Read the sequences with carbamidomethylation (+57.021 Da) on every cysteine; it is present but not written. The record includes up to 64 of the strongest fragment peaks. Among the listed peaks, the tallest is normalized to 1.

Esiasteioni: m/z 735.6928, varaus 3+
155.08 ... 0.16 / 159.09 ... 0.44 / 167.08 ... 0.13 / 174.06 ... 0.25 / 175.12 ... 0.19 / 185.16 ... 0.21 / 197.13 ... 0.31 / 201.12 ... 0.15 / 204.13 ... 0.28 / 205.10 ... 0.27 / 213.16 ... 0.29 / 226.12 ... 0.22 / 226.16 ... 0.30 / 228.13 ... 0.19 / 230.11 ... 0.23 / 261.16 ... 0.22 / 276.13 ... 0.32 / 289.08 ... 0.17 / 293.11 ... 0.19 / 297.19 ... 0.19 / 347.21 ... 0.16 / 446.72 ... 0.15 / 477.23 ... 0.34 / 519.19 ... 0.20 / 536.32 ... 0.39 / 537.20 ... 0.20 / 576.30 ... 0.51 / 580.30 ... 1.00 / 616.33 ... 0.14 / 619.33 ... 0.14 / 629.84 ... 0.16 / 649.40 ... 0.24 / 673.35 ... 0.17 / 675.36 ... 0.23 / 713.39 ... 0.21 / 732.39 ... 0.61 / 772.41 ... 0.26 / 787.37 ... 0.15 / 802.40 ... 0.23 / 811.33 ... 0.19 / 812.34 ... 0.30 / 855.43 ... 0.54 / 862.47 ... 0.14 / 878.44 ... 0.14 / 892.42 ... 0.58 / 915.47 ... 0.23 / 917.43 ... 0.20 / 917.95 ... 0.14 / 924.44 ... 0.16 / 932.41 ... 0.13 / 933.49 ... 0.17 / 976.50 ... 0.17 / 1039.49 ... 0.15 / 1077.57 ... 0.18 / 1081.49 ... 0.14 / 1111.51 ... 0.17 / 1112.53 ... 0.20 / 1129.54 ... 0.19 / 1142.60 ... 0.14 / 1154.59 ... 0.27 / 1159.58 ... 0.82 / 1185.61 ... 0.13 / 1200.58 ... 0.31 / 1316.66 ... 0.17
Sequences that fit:
1. (ac)-MDFTQPKPAAALCGVVSADGK (confidence 99%)
Formula: C95H153N25O31S2 | Monoisotopic mass: 2204.0606 Da | Intensity explained: 33% | Neutral mass: 2204.057 Da | Order not shown by the fragments: F3-T4, Q5-A10, S17-D19, G20-K21
Fragment annotation:
204.13,y2 +GK
477.23,y5 +SAD
576.30,y6 +V
675.36,y7 +V
732.39,y8 +G
892.42,y9 +C
446.72,y9^2+
174.06,b1 +(ac)-M
289.08,b2 +D
537.20,b4 +FT
1129.54,b10
1200.58,b11 +A
230.11,y5-H2O^2+
713.39,y15-H2O^2+
519.19,b4-H2O
1111.51,b10-H2O
1112.53,b10-NH3
297.19,int. KPA
536.32,int. PKPAAA

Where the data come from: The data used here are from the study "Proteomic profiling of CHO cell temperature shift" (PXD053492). Sample organism: Cricetulus griseus. Sample conditions: strain: CHO-K1 (monoclonal antibody producing); material: cells; medium: SFM-II; treatment: temperature shift to 31 °C. Proteins were digested with trypsin. Instrument: Orbitrap Eclipse, HCD.